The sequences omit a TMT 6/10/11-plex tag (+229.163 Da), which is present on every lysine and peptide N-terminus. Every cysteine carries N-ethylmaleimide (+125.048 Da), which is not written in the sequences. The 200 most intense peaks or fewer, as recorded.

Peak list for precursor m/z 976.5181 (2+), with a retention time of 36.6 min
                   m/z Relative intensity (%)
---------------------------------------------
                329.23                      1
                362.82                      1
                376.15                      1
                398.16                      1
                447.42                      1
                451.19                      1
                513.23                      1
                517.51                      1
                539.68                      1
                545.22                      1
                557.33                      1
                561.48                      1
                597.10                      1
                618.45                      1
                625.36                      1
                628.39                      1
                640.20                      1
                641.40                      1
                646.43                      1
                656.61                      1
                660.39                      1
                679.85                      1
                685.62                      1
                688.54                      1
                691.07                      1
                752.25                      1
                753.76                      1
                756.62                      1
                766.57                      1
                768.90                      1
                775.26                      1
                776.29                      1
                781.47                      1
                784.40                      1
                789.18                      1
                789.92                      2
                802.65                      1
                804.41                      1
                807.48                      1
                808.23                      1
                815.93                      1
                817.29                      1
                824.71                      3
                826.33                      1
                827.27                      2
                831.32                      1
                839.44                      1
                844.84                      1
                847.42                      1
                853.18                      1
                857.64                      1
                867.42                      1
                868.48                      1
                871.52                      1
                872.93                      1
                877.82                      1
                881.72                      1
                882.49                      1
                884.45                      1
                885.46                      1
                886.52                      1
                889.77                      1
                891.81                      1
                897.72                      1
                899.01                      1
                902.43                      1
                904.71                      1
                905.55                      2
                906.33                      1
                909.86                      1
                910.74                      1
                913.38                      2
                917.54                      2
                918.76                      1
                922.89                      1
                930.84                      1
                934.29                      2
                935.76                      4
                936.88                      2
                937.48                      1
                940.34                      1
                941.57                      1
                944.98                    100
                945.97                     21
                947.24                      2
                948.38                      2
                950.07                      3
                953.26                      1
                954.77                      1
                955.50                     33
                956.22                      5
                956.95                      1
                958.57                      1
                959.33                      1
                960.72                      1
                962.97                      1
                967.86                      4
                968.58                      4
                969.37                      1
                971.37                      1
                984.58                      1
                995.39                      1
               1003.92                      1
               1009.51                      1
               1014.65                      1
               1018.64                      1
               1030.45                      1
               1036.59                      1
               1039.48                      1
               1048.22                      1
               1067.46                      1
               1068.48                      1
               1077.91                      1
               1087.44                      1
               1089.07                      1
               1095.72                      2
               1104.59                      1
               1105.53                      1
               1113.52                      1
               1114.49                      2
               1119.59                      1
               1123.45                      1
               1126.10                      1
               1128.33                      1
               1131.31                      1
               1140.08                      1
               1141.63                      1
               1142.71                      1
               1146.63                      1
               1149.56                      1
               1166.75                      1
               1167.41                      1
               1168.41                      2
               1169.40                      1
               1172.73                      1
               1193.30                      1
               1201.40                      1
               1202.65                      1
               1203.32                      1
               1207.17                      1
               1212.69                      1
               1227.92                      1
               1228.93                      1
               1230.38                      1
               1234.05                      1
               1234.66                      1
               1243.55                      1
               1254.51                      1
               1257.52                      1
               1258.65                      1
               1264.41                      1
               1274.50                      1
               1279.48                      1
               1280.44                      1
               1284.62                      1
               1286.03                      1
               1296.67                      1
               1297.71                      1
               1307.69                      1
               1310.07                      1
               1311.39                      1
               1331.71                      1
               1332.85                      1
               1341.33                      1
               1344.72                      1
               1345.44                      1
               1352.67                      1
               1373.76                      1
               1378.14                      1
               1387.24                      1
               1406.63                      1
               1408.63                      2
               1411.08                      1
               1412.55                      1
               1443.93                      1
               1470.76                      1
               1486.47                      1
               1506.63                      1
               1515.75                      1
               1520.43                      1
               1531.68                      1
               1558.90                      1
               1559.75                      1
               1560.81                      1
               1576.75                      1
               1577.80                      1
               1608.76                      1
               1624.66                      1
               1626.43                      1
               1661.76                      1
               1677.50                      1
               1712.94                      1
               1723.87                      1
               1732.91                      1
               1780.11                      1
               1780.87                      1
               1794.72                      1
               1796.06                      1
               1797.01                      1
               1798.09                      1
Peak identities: 968.58 -> y7+
ID: VCVQTVESGAM(ox)TK
Confidence in the match: 90%
Molecular formula: C77[13C]8H144N18[15N]2O27S2
Calculated mass: 1951.0160 Da
Share of listed intensity explained: 1%
Bond coverage: 1 of 12
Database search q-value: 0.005
Protein match: Isocitrate dehydrogenase [NADP], mitochondrial (Idh2, P54071)
Location: 401-413
Neutral mass: 1951.022 Da
Order not shown by the fragments: V1-V6, E7-K13

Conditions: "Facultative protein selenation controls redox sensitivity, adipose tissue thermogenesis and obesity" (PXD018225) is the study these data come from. Sampled organism(s): Mus musculus. The protein sample was treated with trypsin for digestion. Spectra from LTQ Orbitrap Velos, fragmentation method CID. Fragments were measured at unit resolution, so match them within 0.5 m/z.